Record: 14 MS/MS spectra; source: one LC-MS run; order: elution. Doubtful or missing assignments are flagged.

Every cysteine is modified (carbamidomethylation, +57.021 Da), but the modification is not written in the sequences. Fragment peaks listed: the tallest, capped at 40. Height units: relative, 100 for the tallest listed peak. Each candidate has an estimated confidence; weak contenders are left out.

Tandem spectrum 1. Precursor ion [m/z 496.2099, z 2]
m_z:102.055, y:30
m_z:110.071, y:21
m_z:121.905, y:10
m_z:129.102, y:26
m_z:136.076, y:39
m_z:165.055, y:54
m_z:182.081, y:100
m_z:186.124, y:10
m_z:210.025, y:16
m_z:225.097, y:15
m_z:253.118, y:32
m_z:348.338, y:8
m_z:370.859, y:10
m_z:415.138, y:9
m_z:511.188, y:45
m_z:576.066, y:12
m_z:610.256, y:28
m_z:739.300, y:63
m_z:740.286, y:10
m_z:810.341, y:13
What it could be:
* HSGNDVEAY (0.95)
Interpreted peaks: 102.055 Imm-E; 110.071 Imm-H; 136.076 Imm-Y; 182.081 y1; 225.097 b2; 253.118 y2; 511.188 b5; 610.256 b6; 739.300 b7; 810.341 b8

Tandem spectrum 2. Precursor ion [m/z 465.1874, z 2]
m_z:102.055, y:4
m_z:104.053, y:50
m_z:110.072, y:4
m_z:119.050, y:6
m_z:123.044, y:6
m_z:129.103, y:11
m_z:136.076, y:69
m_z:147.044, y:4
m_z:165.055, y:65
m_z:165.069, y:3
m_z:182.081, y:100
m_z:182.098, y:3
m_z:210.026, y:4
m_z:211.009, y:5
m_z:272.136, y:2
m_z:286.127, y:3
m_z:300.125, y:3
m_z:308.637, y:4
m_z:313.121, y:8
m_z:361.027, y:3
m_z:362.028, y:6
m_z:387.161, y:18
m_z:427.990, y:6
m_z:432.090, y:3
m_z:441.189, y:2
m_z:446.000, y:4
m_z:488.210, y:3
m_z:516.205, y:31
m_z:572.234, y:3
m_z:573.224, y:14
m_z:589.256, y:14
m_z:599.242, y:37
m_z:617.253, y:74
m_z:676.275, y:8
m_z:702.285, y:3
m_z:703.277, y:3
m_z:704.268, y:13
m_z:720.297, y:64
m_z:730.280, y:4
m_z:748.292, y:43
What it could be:
* RDDETMY (0.85)
Interpreted peaks: 102.055 Imm-E; 104.053 Imm-M; 136.076 Imm-Y; 182.081 y1; 272.136 b2; 300.125 b5-H2O²⁺; 313.121 y2; 387.161 b3; 488.210 a4; 516.205 b4; 589.256 a5; 599.242 b5-H2O; 617.253 b5; 720.297 a6; 730.280 b6-H2O; 748.292 b6

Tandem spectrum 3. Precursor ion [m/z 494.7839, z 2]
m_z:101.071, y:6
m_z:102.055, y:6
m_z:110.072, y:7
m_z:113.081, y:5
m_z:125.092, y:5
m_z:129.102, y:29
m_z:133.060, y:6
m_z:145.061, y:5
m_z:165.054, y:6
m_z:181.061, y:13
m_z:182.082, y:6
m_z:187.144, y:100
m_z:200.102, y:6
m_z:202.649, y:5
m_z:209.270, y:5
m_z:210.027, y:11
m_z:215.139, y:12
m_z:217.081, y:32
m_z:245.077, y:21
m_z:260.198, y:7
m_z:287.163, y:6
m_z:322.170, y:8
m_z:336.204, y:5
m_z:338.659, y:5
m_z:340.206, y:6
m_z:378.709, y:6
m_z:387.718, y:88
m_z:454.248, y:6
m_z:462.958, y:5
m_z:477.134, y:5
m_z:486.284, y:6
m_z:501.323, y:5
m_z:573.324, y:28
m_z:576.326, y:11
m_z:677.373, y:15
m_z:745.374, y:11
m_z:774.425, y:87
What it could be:
* TIPTCRKL (0.85)
Interpreted peaks: 187.144 a2; 215.139 b2; 260.198 y2; 378.709 y6-H2O²⁺; 387.718 y6²⁺; 576.326 y4; 677.373 y5; 774.425 y6

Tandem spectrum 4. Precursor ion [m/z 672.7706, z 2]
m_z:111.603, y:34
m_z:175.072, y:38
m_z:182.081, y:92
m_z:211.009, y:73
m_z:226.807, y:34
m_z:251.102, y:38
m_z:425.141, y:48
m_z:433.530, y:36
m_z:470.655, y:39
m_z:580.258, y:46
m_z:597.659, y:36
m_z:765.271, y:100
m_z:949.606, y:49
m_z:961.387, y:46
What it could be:
* HDGDPNEPVSDY (0.90)
Interpreted peaks: 182.081 y1; 425.141 b4; 580.258 y5; 765.271 b7; 961.387 b9

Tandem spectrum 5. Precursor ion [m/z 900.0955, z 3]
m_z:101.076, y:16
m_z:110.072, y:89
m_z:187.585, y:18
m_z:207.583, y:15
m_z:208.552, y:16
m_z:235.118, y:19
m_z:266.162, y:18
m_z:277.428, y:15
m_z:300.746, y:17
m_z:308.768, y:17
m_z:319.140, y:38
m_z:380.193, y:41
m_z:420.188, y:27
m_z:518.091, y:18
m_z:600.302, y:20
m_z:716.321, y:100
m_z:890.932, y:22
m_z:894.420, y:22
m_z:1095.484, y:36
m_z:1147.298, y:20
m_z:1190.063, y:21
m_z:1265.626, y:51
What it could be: none found

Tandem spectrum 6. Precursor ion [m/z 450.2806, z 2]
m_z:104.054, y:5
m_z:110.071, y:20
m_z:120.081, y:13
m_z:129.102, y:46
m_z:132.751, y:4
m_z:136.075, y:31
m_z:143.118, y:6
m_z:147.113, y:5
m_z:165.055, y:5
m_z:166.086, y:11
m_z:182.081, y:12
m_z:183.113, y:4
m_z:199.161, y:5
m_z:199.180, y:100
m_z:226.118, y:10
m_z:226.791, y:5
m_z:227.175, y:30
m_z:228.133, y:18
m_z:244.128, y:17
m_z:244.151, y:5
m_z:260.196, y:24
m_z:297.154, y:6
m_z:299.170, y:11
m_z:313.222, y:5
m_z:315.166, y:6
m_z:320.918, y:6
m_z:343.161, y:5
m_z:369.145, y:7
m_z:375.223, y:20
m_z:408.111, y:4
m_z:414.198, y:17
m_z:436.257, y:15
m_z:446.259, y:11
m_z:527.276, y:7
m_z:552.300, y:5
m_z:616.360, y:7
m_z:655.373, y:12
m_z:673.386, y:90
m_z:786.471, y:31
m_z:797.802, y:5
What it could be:
* ILGGLADKL (0.98)
Interpreted peaks: 199.180 a2; 227.175 b2; 228.133 internal LGG; 244.128 internal DK; 260.196 y2; 299.170 internal GGLA; 315.166 internal ADK; 375.223 y3; 446.259 y4; 616.360 y6; 655.373 y7-H2O; 673.386 y7; 786.471 y8

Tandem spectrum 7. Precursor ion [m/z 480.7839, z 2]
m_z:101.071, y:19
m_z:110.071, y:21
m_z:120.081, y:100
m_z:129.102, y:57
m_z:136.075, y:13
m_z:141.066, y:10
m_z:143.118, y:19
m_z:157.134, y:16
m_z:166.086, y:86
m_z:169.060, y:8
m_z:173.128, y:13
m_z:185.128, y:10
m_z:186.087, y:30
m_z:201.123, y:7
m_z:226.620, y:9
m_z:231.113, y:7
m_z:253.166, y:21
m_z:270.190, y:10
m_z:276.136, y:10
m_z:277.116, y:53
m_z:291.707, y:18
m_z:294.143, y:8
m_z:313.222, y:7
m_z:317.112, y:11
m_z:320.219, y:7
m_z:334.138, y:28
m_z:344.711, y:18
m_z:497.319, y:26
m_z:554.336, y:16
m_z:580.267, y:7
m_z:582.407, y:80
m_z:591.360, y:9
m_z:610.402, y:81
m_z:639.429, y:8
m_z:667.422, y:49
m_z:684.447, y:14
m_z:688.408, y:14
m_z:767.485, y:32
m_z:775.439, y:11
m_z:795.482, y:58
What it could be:
* LRLGGIGQF (0.95)
Interpreted peaks: 101.071 Imm-Q; 120.081 Imm-F; 166.086 y1; 186.087 internal GQ; 253.166 b2-NH3; 270.190 b2; 276.136 y2-H2O; 277.116 y2-NH3; 294.143 y2; 334.138 y3-NH3; 497.319 b5; 582.407 a6; 610.402 b6; 639.429 a7; 667.422 b7; 767.485 a8; 795.482 b8

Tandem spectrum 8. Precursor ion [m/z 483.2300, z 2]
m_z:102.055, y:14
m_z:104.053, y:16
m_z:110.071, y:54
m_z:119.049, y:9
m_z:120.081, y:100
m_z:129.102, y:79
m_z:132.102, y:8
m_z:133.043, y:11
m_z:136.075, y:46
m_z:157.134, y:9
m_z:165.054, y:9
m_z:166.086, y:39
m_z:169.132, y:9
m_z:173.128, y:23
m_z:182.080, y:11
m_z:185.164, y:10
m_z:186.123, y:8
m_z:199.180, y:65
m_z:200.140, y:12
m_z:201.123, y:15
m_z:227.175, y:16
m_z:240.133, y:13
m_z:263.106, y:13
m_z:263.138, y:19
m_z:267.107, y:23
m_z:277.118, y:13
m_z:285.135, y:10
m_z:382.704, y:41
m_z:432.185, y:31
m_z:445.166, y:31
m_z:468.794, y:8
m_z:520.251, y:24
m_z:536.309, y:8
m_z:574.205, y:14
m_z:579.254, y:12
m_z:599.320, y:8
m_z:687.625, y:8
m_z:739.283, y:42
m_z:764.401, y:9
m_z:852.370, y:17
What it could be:
* LLCFHEF (0.95)
Interpreted peaks: 102.055 Imm-E; 110.071 Imm-H; 120.081 Imm-F; 133.043 Imm-C(cam); 166.086 y1; 199.180 a2; 227.175 b2; 267.107 internal HE; 277.118 y2-H2O; 285.135 internal FH; 432.185 y3; 445.166 internal CFH; 574.205 internal CFHE; 579.254 y4; 739.283 y5; 852.370 y6

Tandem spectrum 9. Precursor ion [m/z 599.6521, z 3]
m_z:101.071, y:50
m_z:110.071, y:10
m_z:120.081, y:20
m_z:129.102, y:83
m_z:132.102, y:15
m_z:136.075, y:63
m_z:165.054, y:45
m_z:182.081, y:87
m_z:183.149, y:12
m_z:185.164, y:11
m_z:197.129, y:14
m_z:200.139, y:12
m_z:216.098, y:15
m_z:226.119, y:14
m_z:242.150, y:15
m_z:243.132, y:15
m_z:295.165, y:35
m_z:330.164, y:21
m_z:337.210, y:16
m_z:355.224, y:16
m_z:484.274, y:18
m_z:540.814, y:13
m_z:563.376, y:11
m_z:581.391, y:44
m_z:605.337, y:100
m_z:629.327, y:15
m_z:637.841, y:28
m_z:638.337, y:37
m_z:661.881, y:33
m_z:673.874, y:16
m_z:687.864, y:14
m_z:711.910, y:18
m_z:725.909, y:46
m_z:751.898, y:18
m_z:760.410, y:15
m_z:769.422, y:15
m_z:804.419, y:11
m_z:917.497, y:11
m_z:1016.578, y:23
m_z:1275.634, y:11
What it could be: no confident match

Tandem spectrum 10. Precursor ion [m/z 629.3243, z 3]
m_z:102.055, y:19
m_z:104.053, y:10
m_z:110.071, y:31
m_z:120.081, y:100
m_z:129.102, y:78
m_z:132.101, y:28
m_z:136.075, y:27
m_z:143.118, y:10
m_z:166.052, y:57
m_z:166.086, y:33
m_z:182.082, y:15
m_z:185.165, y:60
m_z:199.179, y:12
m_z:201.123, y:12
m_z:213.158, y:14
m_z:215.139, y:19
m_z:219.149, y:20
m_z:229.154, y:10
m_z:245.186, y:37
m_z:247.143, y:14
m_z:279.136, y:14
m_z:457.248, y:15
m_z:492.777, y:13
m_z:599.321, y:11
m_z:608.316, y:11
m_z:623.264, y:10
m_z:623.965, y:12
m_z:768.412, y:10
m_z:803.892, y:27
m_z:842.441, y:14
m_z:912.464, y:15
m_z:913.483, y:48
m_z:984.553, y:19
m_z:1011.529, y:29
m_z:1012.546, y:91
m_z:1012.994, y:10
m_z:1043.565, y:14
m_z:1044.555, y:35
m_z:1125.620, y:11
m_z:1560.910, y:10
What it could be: unknown

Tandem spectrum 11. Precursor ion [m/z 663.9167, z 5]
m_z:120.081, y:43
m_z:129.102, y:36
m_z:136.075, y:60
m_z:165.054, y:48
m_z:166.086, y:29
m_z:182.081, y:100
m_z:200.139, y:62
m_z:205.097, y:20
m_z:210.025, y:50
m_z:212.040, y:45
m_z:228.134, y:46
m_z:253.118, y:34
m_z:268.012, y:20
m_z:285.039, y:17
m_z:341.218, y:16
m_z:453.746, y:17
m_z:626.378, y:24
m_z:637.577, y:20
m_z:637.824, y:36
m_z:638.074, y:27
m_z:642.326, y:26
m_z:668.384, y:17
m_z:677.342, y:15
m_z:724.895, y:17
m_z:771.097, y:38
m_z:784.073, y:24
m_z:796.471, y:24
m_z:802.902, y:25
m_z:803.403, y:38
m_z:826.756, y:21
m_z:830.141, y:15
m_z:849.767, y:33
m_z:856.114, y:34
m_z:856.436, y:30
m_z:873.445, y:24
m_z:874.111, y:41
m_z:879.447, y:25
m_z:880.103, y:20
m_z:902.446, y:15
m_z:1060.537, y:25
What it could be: unknown

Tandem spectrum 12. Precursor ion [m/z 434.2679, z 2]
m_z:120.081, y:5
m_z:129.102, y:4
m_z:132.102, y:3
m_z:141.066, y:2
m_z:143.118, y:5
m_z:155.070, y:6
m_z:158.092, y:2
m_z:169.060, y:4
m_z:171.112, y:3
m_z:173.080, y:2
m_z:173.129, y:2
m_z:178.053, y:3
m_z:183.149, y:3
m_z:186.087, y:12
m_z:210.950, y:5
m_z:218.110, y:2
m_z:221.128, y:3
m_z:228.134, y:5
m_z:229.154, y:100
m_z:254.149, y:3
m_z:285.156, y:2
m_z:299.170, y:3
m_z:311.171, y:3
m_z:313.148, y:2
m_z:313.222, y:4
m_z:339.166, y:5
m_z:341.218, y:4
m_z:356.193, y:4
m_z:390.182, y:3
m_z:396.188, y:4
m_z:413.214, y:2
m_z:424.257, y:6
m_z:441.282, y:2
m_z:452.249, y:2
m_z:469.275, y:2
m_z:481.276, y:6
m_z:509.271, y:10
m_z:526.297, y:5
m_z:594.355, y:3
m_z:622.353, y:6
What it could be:
* ANLGIGIPL (0.98)
Interpreted peaks: 132.102 y1; 143.118 internal LG-CO; 158.092 a2; 169.060 b2-NH3; 171.112 internal LG; 186.087 b2; 228.134 internal NL; 229.154 y2; 285.156 internal NLG; 299.170 b3; 339.166 b4-NH3; 341.218 internal LGIG; 356.193 b4; 441.282 a5; 452.249 b5-NH3; 469.275 b5; 509.271 b6-NH3; 526.297 b6; 622.353 b7-NH3

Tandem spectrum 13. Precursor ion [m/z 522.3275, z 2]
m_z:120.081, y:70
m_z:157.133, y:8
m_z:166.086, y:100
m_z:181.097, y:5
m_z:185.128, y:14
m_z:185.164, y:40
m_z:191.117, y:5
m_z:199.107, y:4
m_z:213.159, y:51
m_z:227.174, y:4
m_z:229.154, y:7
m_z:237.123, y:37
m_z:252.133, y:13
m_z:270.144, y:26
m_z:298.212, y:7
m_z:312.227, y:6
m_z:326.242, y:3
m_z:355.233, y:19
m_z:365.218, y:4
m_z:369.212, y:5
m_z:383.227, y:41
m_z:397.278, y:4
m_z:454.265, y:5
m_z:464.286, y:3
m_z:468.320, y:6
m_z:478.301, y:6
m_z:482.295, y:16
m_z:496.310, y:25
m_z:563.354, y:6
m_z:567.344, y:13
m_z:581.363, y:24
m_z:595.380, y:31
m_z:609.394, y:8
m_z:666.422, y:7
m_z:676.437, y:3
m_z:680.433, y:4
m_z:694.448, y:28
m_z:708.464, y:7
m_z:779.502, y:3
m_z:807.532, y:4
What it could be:
* LVVPTAILAF (0.95)
Interpreted peaks: 120.081 Imm-F; 157.133 internal AI-CO; 166.086 y1; 181.097 internal PT-H2O; 185.128 internal AI; 185.164 a2; 199.107 internal PT; 213.159 b2; 227.174 internal IL; 237.123 y2; 252.133 internal PTA-H2O; 270.144 internal PTA; 298.212 internal AIL; 312.227 b3; 369.212 internal VPTA; 383.227 internal PTAI; 496.310 internal PTAIL; 563.354 b6-H2O; 567.344 internal PTAILA; 581.363 b6; 676.437 b7-H2O; 694.448 b7; 807.532 b8

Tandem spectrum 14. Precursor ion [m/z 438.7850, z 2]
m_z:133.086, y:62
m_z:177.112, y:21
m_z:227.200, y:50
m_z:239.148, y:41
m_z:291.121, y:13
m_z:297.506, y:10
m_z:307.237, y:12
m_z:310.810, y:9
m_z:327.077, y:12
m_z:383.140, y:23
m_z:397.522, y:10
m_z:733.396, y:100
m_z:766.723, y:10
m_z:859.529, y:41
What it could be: not identified

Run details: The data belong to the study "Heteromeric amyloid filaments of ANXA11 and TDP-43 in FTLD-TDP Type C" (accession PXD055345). This one is from Homo sapiens. Experimental condition: material: prefrontal cortex, sarkosyl-insoluble filament extract; clinical group: FTLD-TDP type C; extract: sarkosyl-insoluble, chymotrypsin digest; fraction: 5. Digestion protease: chymotrypsin. For these measurements the instrument was Q Exactive Plus and fragmentation was done by HCD.